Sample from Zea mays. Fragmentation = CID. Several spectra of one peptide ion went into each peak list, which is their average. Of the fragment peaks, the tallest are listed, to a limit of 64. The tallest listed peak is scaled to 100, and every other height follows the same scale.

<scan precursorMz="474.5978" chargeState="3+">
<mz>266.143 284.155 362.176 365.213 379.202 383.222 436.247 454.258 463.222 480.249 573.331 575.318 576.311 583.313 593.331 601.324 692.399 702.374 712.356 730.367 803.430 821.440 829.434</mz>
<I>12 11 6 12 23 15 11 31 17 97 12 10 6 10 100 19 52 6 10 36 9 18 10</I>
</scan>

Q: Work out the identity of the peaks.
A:
379.202: y3 +GFR
480.249: y4 +T
593.331: y5 +I
692.399: y6 +V
821.440: y7 +E
284.155: b3 +PVS
383.222: b4 +V
454.258: b5 +A
601.324: b6 +F
730.367: b7 +E
829.434: b8 +V
362.176: y3-NH3
463.222: y4-NH3
575.318: y5-H2O
576.311: y5-NH3
803.430: y7-H2O
266.143: b3-H2O
365.213: b4-H2O
436.247: b5-H2O
583.313: b6-H2O
712.356: b7-H2O
573.331: a6
702.374: a7

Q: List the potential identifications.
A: PVSVAFEVITGFR
Probability correct: 99%

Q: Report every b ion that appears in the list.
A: b3, b4, b5, b6, b7 and b8.

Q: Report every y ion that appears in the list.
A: y3, y4, y5, y6 and y7.

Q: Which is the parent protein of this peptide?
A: Cysteine proteinase 2 (CCP2, Q10717), residues 274 to 286.